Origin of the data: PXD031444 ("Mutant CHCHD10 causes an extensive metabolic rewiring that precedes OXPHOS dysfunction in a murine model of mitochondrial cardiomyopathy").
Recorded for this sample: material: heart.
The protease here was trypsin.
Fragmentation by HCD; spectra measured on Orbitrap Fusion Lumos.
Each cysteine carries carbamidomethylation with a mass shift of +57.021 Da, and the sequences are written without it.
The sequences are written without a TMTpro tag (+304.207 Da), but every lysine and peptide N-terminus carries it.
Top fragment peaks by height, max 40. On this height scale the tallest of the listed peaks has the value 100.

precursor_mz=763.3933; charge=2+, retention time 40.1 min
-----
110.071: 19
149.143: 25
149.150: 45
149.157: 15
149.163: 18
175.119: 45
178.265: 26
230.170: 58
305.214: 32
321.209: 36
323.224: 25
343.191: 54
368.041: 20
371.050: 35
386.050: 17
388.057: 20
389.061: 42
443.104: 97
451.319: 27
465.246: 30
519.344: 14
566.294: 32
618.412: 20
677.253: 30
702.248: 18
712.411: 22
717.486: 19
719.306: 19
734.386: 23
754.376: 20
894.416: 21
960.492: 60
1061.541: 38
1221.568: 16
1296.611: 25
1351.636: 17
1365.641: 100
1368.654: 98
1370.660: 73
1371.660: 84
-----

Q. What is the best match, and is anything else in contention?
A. CTPACISLGSR
Confidence: 99%

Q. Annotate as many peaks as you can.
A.
y1: 175.119
cleaved tag: 305.214
b1: 465.246
b2: 566.294
b4: 734.386
b5: 894.416
y9: 960.492
y10: 1061.541

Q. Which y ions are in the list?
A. y1, y9 and y10.